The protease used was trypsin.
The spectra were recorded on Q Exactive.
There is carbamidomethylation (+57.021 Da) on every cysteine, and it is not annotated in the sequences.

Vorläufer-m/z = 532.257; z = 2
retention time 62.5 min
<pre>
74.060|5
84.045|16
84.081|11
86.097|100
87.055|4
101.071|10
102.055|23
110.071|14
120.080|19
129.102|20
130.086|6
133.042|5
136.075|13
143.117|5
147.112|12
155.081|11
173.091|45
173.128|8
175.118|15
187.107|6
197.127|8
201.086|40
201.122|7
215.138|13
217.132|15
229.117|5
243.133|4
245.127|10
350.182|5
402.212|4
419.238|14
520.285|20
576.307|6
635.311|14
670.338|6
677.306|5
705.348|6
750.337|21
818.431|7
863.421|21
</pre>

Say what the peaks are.
74.060,imm(T)
84.045,imm(E-H2O)
86.097,imm(L/I)
102.055,imm(E)
120.080,imm(F)
173.091,a2
175.118,y1
201.086,b2
201.122,int. LD-CO
215.138,int. EL-CO
217.132,int. PF-CO
229.117,int. LD
243.133,int. EL
245.127,int. PF
402.212,y3-NH3
419.238,y3
520.285,y4
635.311,y5
750.337,y6
863.421,y7

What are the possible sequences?
AELDDTPFR (very high, 99%)